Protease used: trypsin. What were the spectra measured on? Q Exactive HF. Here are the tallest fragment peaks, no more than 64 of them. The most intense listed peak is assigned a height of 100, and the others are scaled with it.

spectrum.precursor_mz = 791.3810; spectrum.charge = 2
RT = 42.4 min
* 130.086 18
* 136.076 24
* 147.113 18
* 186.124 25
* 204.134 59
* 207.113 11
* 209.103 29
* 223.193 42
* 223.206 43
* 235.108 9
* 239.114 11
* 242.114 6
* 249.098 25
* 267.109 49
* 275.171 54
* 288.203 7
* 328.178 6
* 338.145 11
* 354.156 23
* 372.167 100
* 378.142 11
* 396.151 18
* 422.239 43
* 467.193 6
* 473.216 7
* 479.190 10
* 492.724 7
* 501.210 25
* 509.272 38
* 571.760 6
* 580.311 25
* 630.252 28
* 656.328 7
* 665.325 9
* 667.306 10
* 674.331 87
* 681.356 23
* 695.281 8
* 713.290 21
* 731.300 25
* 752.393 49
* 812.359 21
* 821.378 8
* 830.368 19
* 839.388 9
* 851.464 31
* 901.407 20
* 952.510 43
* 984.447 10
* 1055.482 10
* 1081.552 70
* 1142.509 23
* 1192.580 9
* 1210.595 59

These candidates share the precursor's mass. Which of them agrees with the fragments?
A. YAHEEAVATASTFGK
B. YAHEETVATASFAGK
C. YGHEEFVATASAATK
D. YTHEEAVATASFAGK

B - YAHEETVATASFAGK. Matching b and y ions: 10 for A, 20 for B, 1 for C and 12 for D.

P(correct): 99%
Interpreted peaks: 130.086 y1-NH3 | 136.076 Y immonium | 147.113 y1 | 186.124 y2-H2O | 204.134 y2 | 207.113 a2 | 209.103 internal AH | 235.108 b2 | 239.114 internal HE-CO | 249.098 internal HE-H2O | 267.109 internal HE | 275.171 y3 | 338.145 internal AHE | 354.156 b3-H2O | 372.167 b3 | 378.142 internal HEE-H2O | 396.151 internal HEE | 422.239 y4 | 473.216 a4 | 492.724 b9-H2O^2+ | 501.210 b4 | 509.272 y5 | 571.760 b11-H2O^2+ | 580.311 y6 | 630.252 b5 | 665.325 y13-H2O^2+ | 674.331 y13^2+ | 681.356 y7 | 713.290 b6-H2O | 731.300 b6 | 752.393 y8 | 812.359 b7-H2O | 830.368 b7 | 851.464 y9 | 901.407 b8 | 952.510 y10 | 984.447 b9-H2O | 1055.482 b10-H2O | 1081.552 y11 | 1142.509 b11-H2O | 1192.580 y12-H2O | 1210.595 y12